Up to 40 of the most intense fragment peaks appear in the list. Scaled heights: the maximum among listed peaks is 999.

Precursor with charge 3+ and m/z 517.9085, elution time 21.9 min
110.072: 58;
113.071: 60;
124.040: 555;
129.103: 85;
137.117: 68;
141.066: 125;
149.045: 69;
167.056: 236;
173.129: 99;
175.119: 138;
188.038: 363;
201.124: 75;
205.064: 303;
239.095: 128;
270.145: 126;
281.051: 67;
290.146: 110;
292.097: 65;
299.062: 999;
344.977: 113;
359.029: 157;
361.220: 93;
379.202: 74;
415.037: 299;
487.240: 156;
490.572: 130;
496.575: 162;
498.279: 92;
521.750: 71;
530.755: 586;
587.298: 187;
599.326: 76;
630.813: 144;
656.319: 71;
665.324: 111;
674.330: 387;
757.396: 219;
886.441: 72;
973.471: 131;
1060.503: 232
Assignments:
175.119	y1
361.220	y3
498.279	y4
599.326	y5
757.396	y7
379.202	y7++
886.441	y8
973.471	y9
487.240	y9++
1060.503	y10
530.755	y10++
587.298	y11++
630.813	y12++
674.330	y13++
205.064	b2
292.097	b3
521.750	y10-H2O++
665.324	y13-H2O++
141.066	b2-CH4SO
496.575	prec-CH4SO+++
173.129	internal SI-CO
201.124	internal SI
110.072	imm. H
Assignment: GM[Oxidation]SSISSEGTTHSVR, 0.99
PTMs: oxidation on M2; Formula: C60H102N20O26S; Precursor mass error: +2.7 ppm; Backbone bonds with an ion: 11 of 14; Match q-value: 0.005; Observed mass: 1550.704 Da; Termini: one end was not made by the enzyme

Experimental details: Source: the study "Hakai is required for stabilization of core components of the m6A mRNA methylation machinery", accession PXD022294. Organism: Drosophila melanogaster. The sample: strain: S2R+; material: cells; silac mix: Hakai knockdown (heavy) vs lacZ control knockdown (light), forward. Digestion protease: trypsin. Mass spectrometer Q Exactive Plus, fragmentation HCD.